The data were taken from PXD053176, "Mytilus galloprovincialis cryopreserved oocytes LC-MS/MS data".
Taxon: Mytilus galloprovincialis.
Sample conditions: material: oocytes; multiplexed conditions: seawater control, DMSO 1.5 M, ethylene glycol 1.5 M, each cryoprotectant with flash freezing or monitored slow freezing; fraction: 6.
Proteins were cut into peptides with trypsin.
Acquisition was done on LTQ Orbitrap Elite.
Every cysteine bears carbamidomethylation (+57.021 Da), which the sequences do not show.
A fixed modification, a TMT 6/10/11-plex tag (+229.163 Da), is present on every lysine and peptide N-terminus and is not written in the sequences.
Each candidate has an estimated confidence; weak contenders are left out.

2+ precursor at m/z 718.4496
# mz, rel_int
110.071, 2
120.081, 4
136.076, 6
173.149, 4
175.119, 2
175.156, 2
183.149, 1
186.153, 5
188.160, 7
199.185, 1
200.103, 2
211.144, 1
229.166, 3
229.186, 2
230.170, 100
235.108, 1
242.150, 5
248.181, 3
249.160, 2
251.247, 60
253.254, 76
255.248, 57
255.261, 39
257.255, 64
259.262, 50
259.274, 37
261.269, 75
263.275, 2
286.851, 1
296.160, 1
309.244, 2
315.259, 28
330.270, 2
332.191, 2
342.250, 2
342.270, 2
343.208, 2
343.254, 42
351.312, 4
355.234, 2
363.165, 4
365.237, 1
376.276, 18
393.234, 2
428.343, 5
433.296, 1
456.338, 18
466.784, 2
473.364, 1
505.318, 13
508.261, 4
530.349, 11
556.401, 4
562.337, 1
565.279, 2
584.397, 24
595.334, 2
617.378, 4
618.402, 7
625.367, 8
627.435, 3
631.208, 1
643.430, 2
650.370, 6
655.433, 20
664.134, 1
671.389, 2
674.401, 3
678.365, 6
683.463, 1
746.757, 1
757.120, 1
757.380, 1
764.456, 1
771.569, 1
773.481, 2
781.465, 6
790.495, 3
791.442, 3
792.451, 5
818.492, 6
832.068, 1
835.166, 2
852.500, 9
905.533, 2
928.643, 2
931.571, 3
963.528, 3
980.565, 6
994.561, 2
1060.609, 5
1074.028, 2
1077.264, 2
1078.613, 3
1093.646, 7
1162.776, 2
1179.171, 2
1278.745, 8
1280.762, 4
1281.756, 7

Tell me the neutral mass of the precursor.
The calculation (m/z − 1.00728) × 2 returns 1434.885 Da.

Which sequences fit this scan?
1. LIQAYIEK (prob. 99%)

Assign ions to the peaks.
imm Y 136.08, cleaved tag 230.17, a1 315.26, b1 343.25, int QAY 363.17, y1 376.28, a2 428.34, b2 456.34, y2 505.32, a3 556.40, b3 584.40, y3 618.40, a4 627.44, b4 655.43, y4 781.47, b5 818.49, y5 852.50, y6-NH3 963.53, y6 980.57, y7 1093.65
Probably mixed in: YDGIILPGK/2 at m/z 717.44, with y2 433.30, b2 508.26, y3 530.35, b3 565.28, y4 643.43, b4 678.37